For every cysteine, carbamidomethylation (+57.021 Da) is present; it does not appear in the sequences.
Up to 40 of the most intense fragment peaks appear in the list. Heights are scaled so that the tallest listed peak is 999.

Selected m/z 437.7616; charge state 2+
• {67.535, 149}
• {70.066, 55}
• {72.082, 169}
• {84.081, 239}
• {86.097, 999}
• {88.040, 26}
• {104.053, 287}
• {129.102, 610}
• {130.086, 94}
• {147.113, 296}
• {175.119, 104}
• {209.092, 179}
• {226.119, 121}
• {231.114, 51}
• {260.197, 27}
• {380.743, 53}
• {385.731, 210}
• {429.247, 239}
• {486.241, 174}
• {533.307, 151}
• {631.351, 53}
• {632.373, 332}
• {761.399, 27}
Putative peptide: NKVSWLK 0.99
PTMs: none
Molecular formula: C41H67N11O10
Theoretical neutral mass: 873.5072 Da
Error: +1.6 ppm
Backbone bonds with an ion: 6 of 6
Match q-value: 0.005
Source protein: D-2-hydroxyglutarate dehydrogenase (ydiJ, Q88EH0)
Precursor neutral mass: 873.509 Da
Order not shown by the fragments: none
Assigned peaks: 72.082 imm(V) | 84.081 imm(K-NH3) | 86.097 imm(L/I) | 129.102 y1-H2O | 130.086 y1-NH3 | 147.113 y1 | 226.119 b2-NH3 | 260.197 y2 | 380.743 y6++ | 429.247 b4 | 533.307 y4 | 632.373 y5

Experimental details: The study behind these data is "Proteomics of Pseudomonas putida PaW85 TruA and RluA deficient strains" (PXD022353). The origin of the sample is Pseudomonas putida KT2440. Experimental condition: strain: PaW85 (KT2440 isogenic); material: whole cells; genotype: wild type; medium: M9 glucose + casamino acids; time: mid-log phase. The proteins were cleaved with trypsin. What were the spectra measured on? LTQ Orbitrap XL.